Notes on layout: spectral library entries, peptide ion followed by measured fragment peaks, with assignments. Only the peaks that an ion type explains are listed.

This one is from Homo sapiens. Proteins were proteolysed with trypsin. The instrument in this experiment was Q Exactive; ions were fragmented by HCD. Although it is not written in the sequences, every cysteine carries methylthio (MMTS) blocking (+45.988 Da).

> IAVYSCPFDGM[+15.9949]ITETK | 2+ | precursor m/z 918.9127
<pre>
[136.075, 0.38] imm(Y)
[147.112, 0.08] y1
[157.133, 0.19] a2
[185.128, 1.00] b2
[235.145, 0.16] int. VY-CO
[248.160, 0.12] y2
[263.138, 0.10] int. VY
[284.197, 0.44] b3
[360.156, 0.11] int. PFD
[478.248, 0.18] y4
[577.775, 0.12] y10 2+
[731.387, 0.33] y7-CH4SO
[795.392, 0.17] y7
[910.416, 0.16] y8
[1090.541, 0.55] y10-CH4SO
[1154.529, 0.93] y10
[1239.530, 0.15] y11-CH4SO
[1303.536, 0.18] y11
[1326.573, 0.47] y12-CH4SO
[1390.566, 0.37] y12
</pre>
Estimated probability: 99%

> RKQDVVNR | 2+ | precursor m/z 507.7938
<pre>
[72.081, 0.11] imm(V)
[84.081, 0.05] imm(K-NH3)
[112.087, 0.16] imm(R-NH3)
[157.109, 0.15] y1-H2O
[175.119, 0.34] y1
[268.178, 0.04] b2-NH3
[272.136, 0.09] y2-NH3
[429.743, 0.10] y7 2+
[487.299, 0.34] y4
[498.788, 0.03] parent-H2O 2+
[499.280, 1.00] parent-NH3 2+
[511.262, 0.04] b4-NH3
[528.288, 0.43] b4
[602.326, 0.04] y5
[627.358, 0.05] b5
[726.428, 0.09] b6
[840.468, 0.14] b7
[858.482, 0.18] y7
</pre>
Estimated probability: 99%

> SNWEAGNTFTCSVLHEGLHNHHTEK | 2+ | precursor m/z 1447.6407
<pre>
[202.082, 0.04] b2
[239.113, 0.05] int. HT
[275.127, 0.14] int. HH
[316.129, 0.06] int. WE
[344.157, 0.05] int. AGNT
[377.202, 0.06] y3
[388.163, 0.11] b3
[496.250, 0.09] y4-H2O
[500.181, 0.16] b4-NH3
[514.261, 0.34] y4
[517.205, 0.06] b4
[633.309, 0.10] y5-H2O
[651.314, 0.17] y5
[748.333, 0.08] y6-NH3
[765.359, 0.19] y6
[860.356, 0.07] b8
[902.424, 0.27] y7
[1054.520, 0.08] y9-H2O
[1055.481, 0.15] y9-NH3
[1072.524, 0.46] y9
[1117.005, 0.08] y19-NH3 2+
[1184.551, 0.17] y10-NH3
[1189.548, 0.10] y21 2+
[1201.578, 0.24] y10
[1338.634, 0.35] y11
[1366.075, 0.17] b24-NH3 2+
[1374.570, 0.08] b24 2+
[1438.648, 0.44] parent-H2O 2+
[1439.131, 1.00] parent-NH3 2+
[1451.715, 0.30] y12
[1822.765, 0.08] b16
[1887.859, 0.24] y16
[1992.875, 0.08] b18
[2034.938, 0.08] y17
[2243.925, 0.10] b20
</pre>
Estimated probability: 99%